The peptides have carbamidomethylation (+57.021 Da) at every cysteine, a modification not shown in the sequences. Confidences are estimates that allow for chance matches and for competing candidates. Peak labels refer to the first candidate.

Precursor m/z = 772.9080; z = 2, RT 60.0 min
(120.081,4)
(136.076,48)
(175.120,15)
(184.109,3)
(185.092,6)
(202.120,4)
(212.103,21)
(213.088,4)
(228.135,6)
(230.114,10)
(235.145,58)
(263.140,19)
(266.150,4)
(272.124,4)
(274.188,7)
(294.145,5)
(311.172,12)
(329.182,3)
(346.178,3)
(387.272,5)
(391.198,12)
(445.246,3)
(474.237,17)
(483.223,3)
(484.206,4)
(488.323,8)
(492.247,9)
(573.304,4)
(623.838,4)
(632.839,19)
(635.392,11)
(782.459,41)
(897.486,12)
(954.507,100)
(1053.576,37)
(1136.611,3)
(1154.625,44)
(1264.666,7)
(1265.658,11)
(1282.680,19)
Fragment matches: 175.120 (y1), 274.188 (y2), 387.272 (y3), 488.323 (y4), 635.392 (y5), 782.459 (y6), 897.486 (y7), 954.507 (y8), 1053.576 (y9), 1154.625 (y10), 1282.680 (y11), 263.140 (b2), 391.198 (b3), 492.247 (b4), 1136.611 (y10-H2O), 1264.666 (y11-H2O), 1265.658 (y11-NH3), 632.839 (y11-H2O^2), 474.237 (b4-H2O), 573.304 (b5-H2O), 235.145 (a2), 202.120 (internal-QT-CO), 212.103 (internal-QT-H2O), 228.135 (internal-VQ), 230.114 (internal-QT), 272.124 (internal-VGD), 311.172 (internal-VQT-H2O), 329.182 (internal-VQT), 120.081 (immonium F), 136.076 (immonium Y)
Suggested sequence: YVQTVGDFFTIVR
Certainty: 0.99
Other contenders: none
Mods: none | Precursor error: -1.3 ppm | Intensity explained: 93% | Backbone bonds with an ion: 11 of 12 | Source protein: Sterol 24-C-methyltransferase ERG6A (FG02783.1, I1RGC4) | Residues: 307-319 | Species: Gibberella zeae | Measured neutral mass: 1543.801 Da

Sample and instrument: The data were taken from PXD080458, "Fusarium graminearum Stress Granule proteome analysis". The specimen is from Fusarium graminearum. Sample conditions: extract: stress granule-enriched fraction. The proteins had been digested by trypsin. Tandem mass spectra were obtained on Q Exactive.